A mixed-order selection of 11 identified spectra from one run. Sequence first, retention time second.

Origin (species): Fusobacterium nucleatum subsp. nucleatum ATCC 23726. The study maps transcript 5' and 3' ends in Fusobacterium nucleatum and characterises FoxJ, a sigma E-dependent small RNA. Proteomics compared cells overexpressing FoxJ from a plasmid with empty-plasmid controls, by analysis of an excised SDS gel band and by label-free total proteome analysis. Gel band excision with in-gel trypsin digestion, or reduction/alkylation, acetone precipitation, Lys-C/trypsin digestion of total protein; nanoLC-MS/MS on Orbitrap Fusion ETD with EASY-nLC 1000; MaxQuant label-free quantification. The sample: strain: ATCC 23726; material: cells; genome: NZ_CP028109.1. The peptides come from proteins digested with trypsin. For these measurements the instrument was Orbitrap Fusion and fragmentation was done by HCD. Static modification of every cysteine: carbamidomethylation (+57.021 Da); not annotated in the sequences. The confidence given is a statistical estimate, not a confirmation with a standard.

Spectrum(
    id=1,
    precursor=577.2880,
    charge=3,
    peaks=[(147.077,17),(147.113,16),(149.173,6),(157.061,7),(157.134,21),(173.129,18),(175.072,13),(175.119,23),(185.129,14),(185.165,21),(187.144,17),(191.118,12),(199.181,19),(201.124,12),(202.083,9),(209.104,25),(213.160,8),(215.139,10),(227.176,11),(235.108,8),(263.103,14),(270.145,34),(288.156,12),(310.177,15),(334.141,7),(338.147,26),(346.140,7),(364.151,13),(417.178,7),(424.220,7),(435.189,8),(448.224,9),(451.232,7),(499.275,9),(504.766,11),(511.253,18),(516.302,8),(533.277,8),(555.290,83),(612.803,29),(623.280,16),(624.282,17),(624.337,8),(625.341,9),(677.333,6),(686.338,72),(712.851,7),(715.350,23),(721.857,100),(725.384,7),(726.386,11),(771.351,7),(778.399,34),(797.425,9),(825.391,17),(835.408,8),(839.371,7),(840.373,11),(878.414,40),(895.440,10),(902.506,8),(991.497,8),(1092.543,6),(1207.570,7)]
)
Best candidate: SSLAFDTIYSEGQRR, 99%
Fragment assignments: 721.857: y12^2, 555.290: y9^2, 686.338: y11^2, 878.414: y7-17, 778.399: y13^2, 270.145: b3-18, 612.803: y10^2, 715.350: y6-17, 175.119: y1, 157.134: internal LA-28, 173.129: internal SL-28, 147.077: a2, 187.144: internal TI-28, 185.129: internal LA, 263.103: internal FD, 175.072: b2, 364.151: internal FDT, 288.156: b3, 201.124: internal SL, 504.766: y8^2, 215.139: internal TI, 895.440: y7, 448.224: y7^2, 499.275: y4-17, 235.108: internal FD-28, 516.302: y4, 991.497: y8-17, 435.189: internal AFDT, 346.140: internal FDT-18, 712.851: y12-18^2, 334.141: internal AFD, 157.061: b2-18, 1207.570: y10-17, 677.333: y11-18^2, 1092.543: y9-17
RT (min): 77.5

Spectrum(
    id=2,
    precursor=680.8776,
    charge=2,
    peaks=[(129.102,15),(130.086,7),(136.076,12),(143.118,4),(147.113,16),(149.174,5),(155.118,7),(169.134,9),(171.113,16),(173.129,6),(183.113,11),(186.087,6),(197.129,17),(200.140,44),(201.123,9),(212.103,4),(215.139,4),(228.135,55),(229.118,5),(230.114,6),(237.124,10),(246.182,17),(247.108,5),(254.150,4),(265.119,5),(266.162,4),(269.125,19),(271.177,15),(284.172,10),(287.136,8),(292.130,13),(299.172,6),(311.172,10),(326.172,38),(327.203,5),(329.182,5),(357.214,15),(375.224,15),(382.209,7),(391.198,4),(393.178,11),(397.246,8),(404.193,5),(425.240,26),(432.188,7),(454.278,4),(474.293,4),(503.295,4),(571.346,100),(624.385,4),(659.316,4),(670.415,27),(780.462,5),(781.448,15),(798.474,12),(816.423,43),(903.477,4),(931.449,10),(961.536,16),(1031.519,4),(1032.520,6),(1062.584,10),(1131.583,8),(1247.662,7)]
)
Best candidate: IGGATYQVPVEVK, 99%
Fragment assignments: 571.346: y5, 228.135: b3, 200.140: a3, 326.172: internal PVE, 670.415: y6, 425.240: internal VPVE, 197.129: internal VP, 246.182: y2, 961.536: y8, 171.113: b2, 147.113: y1, 129.102: y1-18, 357.214: y3-18, 781.448: y7-17, 271.177: a4, 375.224: y3, 292.130: internal YQ, 798.474: y7, 136.076: imm Y, 393.178: internal TYQ, 1062.584: y9, 237.124: internal TY-28, 169.134: internal VP-28, 201.123: internal VE-28, 287.136: internal GGAT, 1247.662: y12, 382.209: b5-18, 130.086: y1-17, 186.087: internal GGA, 230.114: internal GAT, 299.172: b4, 780.462: y7-18, 229.118: internal VE, 265.119: internal TY, 247.108: internal TY-18, 143.118: a2, 212.103: internal GAT-18, 391.198: internal YQV, 474.293: y4
Probably mixed in: NIVEYDGIGLHK, 2+, precursor 679.36. Ions: 284.172: y2, 327.203: b3, 454.278: y4, 624.385: y6, 1031.519: y9
RT (min): 70.3

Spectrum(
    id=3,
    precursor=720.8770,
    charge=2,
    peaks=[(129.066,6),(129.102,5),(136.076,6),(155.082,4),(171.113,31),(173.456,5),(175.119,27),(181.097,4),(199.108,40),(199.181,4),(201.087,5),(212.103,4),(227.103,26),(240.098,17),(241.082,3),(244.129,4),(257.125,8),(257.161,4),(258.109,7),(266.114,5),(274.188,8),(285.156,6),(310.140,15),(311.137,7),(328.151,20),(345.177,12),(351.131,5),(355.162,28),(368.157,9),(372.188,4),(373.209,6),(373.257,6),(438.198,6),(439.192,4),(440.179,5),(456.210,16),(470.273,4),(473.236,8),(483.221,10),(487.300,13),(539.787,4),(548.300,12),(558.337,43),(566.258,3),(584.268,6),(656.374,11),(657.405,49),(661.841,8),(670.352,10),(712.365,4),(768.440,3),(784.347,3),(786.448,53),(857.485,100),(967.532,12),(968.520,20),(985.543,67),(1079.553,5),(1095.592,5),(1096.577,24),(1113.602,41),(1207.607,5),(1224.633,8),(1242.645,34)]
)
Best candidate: TPEQQAEVANVVR, 99%
Fragment assignments: 857.485: y8, 985.543: y9, 786.448: y7, 657.405: y6, 558.337: y5, 1113.602: y10, 199.108: b2, 1242.645: y11, 171.113: a2, 355.162: internal PEQ, 175.119: y1, 227.103: internal PE, 1096.577: y10-17, 968.520: y9-17, 328.151: b3, 240.098: internal EQ-18, 456.210: b4, 310.140: b3-18, 487.300: y4, 548.300: y10-18^2, 967.532: y9-18, 670.352: y12^2, 483.221: internal PEQQ, 257.125: internal QQ, 661.841: y12-17^2, 1224.633: y11-18, 274.188: y2, 258.109: internal EQ, 438.198: b4-18, 373.257: y3, 584.268: b5, 285.156: internal VAN, 201.087: internal AE, 1095.592: y10-18, 257.161: y2-17, 181.097: b2-18, 712.365: precursor-17^2, 470.273: y4-17, 768.440: y7-18, 784.347: b7, 566.258: b5-18
RT (min): 57.7

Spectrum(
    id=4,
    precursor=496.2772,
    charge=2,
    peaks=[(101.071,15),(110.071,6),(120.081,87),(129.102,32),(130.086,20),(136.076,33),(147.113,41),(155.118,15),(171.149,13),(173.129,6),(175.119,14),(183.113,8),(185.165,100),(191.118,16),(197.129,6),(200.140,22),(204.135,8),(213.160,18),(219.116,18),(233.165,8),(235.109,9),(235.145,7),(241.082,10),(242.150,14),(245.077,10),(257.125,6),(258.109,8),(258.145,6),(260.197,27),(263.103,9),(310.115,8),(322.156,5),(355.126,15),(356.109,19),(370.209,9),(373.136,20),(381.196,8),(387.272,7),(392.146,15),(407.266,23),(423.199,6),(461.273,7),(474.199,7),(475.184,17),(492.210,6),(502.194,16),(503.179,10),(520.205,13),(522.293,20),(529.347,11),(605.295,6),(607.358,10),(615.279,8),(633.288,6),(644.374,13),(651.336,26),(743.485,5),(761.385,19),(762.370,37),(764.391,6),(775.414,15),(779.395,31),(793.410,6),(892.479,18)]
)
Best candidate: VLQEDFLK, 99%
Fragment assignments: 185.165: a2, 120.081: imm F, 147.113: y1, 762.370: y6-17, 129.102: y1-18, 779.395: y6, 260.197: y2, 651.336: y5, 407.266: y3, 373.136: internal QED, 130.086: y1-17, 522.293: y4, 761.385: y6-18, 892.479: y7, 213.160: b2, 101.071: imm Q, 392.146: internal EDF, 355.126: internal QED-18, 242.150: internal LQ, 520.205: internal QEDF, 245.077: internal ED, 263.103: internal DF, 235.109: internal DF-28, 381.196: y6-18^2, 258.109: internal QE
RT (min): 72.8

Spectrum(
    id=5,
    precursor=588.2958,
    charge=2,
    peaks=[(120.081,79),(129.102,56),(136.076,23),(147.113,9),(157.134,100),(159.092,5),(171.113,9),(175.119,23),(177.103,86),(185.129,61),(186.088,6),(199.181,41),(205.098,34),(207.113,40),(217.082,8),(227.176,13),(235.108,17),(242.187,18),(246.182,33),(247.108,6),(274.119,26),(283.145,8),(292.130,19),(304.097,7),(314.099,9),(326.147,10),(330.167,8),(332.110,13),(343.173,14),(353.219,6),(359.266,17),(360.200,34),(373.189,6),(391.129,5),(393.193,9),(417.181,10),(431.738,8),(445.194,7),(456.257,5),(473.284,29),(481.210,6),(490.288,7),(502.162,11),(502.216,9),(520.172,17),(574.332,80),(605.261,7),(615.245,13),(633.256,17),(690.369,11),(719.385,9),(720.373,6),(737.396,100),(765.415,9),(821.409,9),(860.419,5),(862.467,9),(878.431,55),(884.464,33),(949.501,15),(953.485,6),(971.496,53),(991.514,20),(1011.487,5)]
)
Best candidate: GFSFYTIGQR, 99%
Fragment assignments: 737.396: y6, 177.103: a2, 574.332: y5, 120.081: imm F, 971.496: y8, 207.113: internal FS-28, 205.098: b2, 360.200: y3, 884.464: y7, 473.284: y4, 274.119: b3-18, 175.119: y1, 136.076: imm Y, 292.130: b3, 235.108: internal FS, 343.173: y3-17, 719.385: y6-18, 171.113: internal IG, 186.088: internal GQ, 953.485: y8-18, 720.373: y6-17, 456.257: y4-17
Probably mixed in: ALIGMDSELKV, 2+, precursor 588.32. Ions: 185.129: b2, 246.182: y2, 359.266: y3, 690.369: y6, 821.409: y7, 878.431: y8, 991.514: y9
RT (min): 90.6

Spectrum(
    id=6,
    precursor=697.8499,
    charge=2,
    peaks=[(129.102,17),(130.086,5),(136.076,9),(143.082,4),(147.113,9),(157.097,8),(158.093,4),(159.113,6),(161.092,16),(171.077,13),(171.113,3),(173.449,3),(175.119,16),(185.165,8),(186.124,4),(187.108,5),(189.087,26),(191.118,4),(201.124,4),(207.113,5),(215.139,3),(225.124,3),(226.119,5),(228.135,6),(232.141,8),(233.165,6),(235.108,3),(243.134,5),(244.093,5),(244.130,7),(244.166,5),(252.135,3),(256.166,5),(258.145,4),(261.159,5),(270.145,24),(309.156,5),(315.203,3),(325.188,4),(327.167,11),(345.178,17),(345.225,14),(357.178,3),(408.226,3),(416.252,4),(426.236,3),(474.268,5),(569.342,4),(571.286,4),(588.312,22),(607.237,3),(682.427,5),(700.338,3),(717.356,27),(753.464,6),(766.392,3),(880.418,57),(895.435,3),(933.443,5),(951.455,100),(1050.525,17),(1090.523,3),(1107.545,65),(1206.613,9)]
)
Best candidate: TSVGVAYENELGR, 99%
Fragment assignments: 951.455: y8, 1107.545: y10, 880.418: y7, 717.356: y6, 189.087: b2, 270.145: b3-18, 588.312: y5, 1050.525: y9, 345.178: b4, 129.102: internal VG-28, 175.119: y1, 161.092: a2, 345.225: y3, 171.077: b2-18, 327.167: b4-18, 1206.613: y11, 136.076: imm Y, 232.141: y2, 157.097: internal VG, 244.130: internal SVG, 228.135: internal GVA, 159.113: internal SV-28, 243.134: internal EL, 187.108: internal SV, 226.119: internal SVG-18, 207.113: internal AY-28, 256.166: internal VGV, 933.443: y8-18, 244.093: internal EN, 474.268: y4, 158.093: y1-17, 571.286: y5-17, 426.236: b5-18, 235.108: internal AY, 1090.523: y10-17, 357.178: internal NEL, 225.124: internal EL-18, 215.139: internal EL-28, 171.113: internal VA
RT (min): 66.6

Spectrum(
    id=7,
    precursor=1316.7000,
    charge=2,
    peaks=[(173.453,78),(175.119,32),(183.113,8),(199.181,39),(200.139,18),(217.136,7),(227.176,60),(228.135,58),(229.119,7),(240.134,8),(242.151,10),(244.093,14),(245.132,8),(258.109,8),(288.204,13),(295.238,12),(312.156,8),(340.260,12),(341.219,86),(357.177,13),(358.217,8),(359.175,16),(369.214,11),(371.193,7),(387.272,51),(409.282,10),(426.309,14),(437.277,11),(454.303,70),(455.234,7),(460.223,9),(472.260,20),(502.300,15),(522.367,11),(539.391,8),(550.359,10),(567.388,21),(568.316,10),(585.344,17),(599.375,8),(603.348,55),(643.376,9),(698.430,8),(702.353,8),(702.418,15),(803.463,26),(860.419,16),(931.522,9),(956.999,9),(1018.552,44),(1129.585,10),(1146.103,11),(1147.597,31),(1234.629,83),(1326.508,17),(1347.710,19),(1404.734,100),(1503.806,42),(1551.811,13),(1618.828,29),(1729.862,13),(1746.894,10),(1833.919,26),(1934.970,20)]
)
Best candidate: ILINLMTSQDVGLSESQTVTDVIR, 99%
Fragment assignments: 1404.734: y13, 341.219: internal LIN, 1234.629: y11, 454.303: b4, 227.176: b2, 228.135: internal IN, 603.348: y5, 387.272: y3, 1018.552: y9, 1503.806: y14, 199.181: a2, 175.119: y1, 1147.597: y10, 1618.828: y15, 803.463: y7, 1833.919: y17, 567.388: b5, 472.260: internal INLM, 1934.970: y18, 1347.710: y12, 200.139: internal IN-28, 359.175: internal NLM, 702.418: y6, 502.300: y4, 426.309: a4, 244.093: internal QD, 288.204: y2, 1729.862: y16-17, 340.260: b3, 437.277: b4-17, 1129.585: b10, 1746.894: y16, 550.359: b5-17, 460.223: internal NLMT, 931.522: y8, 539.391: a5, 698.430: b6, 245.132: internal LM, 217.136: internal LM-28
RT (min): 114.1

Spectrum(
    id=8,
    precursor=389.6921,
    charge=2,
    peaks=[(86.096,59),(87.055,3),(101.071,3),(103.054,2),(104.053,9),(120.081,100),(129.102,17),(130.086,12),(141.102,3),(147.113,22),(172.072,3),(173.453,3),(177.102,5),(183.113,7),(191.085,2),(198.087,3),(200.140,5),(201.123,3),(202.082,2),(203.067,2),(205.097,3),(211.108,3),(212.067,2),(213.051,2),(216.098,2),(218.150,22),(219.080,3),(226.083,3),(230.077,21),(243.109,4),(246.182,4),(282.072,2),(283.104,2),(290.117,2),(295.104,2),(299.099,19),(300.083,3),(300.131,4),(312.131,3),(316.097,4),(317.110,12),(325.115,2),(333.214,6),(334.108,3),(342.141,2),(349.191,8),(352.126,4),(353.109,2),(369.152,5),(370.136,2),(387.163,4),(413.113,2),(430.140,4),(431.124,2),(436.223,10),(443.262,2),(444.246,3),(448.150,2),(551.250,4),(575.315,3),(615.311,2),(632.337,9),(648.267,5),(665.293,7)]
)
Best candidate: INDSMAK, 99%
Fragment assignments: 86.096: imm L/I, 147.113: y1, 218.150: y2, 299.099: internal NDS-18, 129.102: y1-18, 317.110: internal NDS, 130.086: y1-17, 436.223: y4, 104.053: imm M, 349.191: y3, 665.293: y6, 200.140: a2, 648.267: y6-17, 316.097: internal DSM-18, 551.250: y5, 201.123: y2-17, 334.108: internal DSM, 87.055: imm N, 211.108: b2-17, 448.150: internal NDSM, 290.117: internal SMA
RT (min): 28.0

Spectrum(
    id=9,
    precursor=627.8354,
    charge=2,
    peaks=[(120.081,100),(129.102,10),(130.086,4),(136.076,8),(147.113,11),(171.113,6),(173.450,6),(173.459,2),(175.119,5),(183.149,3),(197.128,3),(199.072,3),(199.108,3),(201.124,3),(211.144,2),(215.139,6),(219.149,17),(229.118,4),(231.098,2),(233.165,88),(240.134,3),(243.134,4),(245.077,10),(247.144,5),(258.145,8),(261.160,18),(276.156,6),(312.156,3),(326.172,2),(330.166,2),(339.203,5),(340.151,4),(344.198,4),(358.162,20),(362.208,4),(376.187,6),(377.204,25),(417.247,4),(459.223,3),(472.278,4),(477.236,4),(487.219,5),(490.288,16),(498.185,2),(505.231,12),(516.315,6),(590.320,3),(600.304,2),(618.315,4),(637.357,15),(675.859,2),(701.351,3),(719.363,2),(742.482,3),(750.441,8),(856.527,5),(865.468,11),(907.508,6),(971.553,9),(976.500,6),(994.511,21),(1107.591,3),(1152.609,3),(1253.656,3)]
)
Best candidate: FIEDIFLTEK, 99%
Fragment assignments: 120.081: imm F, 233.165: a2, 377.204: y3, 994.511: y8, 358.162: internal IED, 261.160: b2, 490.288: y4, 637.357: y5, 505.231: b4, 865.468: y7, 147.113: y1, 129.102: y1-18, 245.077: internal ED, 750.441: y6, 258.145: y2-18, 276.156: y2, 376.187: internal DIF, 976.500: y8-18, 215.139: internal LT, 487.219: b4-18, 472.278: y4-18, 477.236: a4, 243.134: internal IE, 229.118: internal DI, 340.151: internal IED-18, 130.086: y1-17, 362.208: a3, 618.315: b5, 590.320: a5, 1107.591: y9, 197.128: internal LT-18, 201.124: internal DI-28, 231.098: internal TE, 600.304: b5-18
RT (min): 101.0

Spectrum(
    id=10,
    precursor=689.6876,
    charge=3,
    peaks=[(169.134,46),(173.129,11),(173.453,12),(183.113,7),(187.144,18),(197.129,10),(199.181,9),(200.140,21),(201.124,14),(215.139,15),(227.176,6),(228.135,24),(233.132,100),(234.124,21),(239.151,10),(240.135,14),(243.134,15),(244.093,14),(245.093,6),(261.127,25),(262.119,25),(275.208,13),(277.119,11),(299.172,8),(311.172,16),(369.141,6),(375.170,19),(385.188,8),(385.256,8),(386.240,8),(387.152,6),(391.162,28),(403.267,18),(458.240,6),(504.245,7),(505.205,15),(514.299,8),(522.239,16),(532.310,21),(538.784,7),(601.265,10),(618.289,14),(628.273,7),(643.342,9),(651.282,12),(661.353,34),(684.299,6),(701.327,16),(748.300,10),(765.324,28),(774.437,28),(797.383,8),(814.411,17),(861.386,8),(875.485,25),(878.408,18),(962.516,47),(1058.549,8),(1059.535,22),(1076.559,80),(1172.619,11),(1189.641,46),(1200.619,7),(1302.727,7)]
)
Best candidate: M(ox)INFENILNSTLEEQKK, 99%
Fragment assignments: 233.132: a2, 1076.559: y9, 962.516: y8, 1189.641: y10, 661.353: y5, 765.324: b6, 391.162: internal NFE, 774.437: y6, 875.485: y7, 261.127: b2, 262.119: internal NF, 228.135: internal IN, 1059.535: y9-17, 234.124: internal NF-28, 200.140: internal IN-28, 532.310: y4, 375.170: b3, 403.267: y3, 878.408: b7, 187.144: internal TL-28, 814.411: b7-64, 701.327: b6-64, 522.239: b4, 311.172: b3-64, 243.134: internal LE, 215.139: internal TL, 505.205: internal NFEN, 244.093: internal EN, 275.208: y2, 651.282: b5, 1172.619: y10-17, 277.119: internal FE, 748.300: b6-17, 197.129: b2-64, 199.181: internal IL-28, 643.342: y5-18, 861.386: b7-17, 385.256: y3-18, 386.240: y3-17, 514.299: y4-18, 1058.549: y9-18, 1302.727: y11, 538.784: y9^2, 504.245: internal INFE, 369.141: internal EEQ-18, 387.152: internal EEQ, 458.240: b4-64, 227.176: internal IL
RT (min): 111.3

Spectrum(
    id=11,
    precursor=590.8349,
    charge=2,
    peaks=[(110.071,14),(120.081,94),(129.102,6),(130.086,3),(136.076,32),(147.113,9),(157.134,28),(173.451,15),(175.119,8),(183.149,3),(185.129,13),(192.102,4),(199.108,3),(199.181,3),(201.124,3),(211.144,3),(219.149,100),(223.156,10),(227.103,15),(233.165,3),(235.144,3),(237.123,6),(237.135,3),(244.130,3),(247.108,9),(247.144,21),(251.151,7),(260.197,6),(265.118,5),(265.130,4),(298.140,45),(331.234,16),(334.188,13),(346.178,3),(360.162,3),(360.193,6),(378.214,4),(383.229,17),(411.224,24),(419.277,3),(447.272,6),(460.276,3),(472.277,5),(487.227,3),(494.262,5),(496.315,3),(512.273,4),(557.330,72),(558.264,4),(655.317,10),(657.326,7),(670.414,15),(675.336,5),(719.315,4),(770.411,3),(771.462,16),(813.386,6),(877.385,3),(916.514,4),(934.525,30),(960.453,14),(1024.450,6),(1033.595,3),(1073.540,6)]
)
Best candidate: FVYTLPEAIK, 99%
Fragment assignments: 219.149: a2, 120.081: imm F, 557.330: y5, 298.140: internal PEA, 136.076: imm Y, 934.525: y8, 157.134: internal AI-28, 411.224: internal LPEA, 247.144: b2, 331.234: y3, 771.462: y7, 670.414: y6, 227.103: internal PE, 185.129: internal AI, 247.108: internal YT-18, 147.113: y1, 129.102: y1-18, 260.197: y2, 237.123: internal YT-28, 265.118: internal YT, 916.514: y8-18, 183.149: internal LP-28, 211.144: internal LP, 130.086: y1-17, 199.108: internal PE-28, 1033.595: y9, 460.276: y4
RT (min): 90.8